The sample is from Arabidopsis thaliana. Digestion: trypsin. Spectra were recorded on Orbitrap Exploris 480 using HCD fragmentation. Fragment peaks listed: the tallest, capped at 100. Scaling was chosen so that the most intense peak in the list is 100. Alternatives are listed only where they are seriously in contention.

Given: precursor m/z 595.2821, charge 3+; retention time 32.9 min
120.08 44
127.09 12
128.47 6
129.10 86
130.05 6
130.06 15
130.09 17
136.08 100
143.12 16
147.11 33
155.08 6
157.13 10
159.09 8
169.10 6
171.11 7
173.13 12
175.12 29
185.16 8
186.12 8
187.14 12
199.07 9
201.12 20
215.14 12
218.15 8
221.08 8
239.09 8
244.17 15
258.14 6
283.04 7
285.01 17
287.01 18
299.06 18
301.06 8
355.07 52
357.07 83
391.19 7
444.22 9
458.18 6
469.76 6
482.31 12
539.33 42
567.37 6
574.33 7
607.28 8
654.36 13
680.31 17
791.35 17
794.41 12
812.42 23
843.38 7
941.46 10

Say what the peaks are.
120.08 imm. F, 136.08 imm. Y, 175.12 y1, 482.31 y4, 539.33 y5, 654.36 y6, 680.31 b5, 794.41 y8-H2O, 812.42 y8, 941.46 y9

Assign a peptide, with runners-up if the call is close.
1) KM[Oxidation]EQFYEGTDGPPLR, probability 0.99

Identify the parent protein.
Ribonuclease J (RNJ, Q84W56), residues 97 to 111; the same sequence is also encoded elsewhere (other genes: 1).